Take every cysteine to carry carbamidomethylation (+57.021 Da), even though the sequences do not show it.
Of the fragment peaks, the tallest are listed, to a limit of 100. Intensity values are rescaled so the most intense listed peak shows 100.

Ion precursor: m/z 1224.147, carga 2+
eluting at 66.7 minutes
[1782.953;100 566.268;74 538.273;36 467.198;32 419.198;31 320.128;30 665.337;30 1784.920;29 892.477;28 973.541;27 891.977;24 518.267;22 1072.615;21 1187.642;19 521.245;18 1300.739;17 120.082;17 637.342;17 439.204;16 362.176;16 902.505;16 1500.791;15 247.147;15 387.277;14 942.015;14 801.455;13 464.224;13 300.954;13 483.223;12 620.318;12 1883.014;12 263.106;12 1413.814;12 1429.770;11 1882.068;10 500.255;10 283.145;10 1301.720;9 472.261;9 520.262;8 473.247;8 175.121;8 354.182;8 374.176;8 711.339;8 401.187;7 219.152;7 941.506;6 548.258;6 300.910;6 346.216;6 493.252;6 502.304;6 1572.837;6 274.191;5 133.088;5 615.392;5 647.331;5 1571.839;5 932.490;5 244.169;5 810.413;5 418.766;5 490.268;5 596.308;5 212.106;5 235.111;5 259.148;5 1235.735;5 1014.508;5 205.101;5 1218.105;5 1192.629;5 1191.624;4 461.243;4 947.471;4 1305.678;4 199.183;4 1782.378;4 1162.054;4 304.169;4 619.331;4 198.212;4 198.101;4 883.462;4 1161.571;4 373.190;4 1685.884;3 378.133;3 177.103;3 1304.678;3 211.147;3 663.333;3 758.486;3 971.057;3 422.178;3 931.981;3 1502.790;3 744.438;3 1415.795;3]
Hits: {"GFDFVVPNAAELDVATGELDIVR": "99%"}
Mods: none
Elemental formula: C110H171N27O36
Share of listed intensity explained: 66%
From protein: Ribosome hibernation promoting factor (raiA, A0AAW9K517)
Protein positions: 104-126
Measured neutral mass: 2446.279 Da
Assignments:
mz,ion
1782.953,y17
566.268,b5
538.273,a5
467.198,b4
320.128,b3
665.337,b6
892.477,y17++ isotope
973.541,y9
891.977,y17++
1072.615,y10
1187.642,y11
1300.739,y12
120.082,immonium F
637.342,a6
439.204,a4
362.176,int(DFV)
902.505,y8
1500.791,y14
247.147,int(FV)
387.277,y3
942.015,y18++ isotope
801.455,y7
483.223,int(PNAAE)
263.106,int(FD)
1429.770,y13
283.145,int(PNA)
175.121,y1
354.182,int(PNAA)
219.152,int(FV-CO)
941.506,y18++
548.258,b5-H2O
346.216,int(FVV)
502.304,y4
1572.837,y15 isotope
274.191,y2
615.392,y5
647.331,b6-H2O
1571.839,y15
596.308,int(PNAAEL)
212.106,int(PN)
235.111,int(FD-CO)
205.101,b2
461.243,int(DFVV)
947.471,b9
883.462,y17-NH3++
1685.884,y16
177.103,a2
744.438,y6

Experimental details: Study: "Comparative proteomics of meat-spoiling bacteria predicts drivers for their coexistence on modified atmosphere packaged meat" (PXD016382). The sample: material: bacterial cells; medium: meat simulation medium; time: exponential growth phase. Proteolysis was carried out with trypsin. Fragment spectra were generated by HCD and measured on Q Exactive HF-X.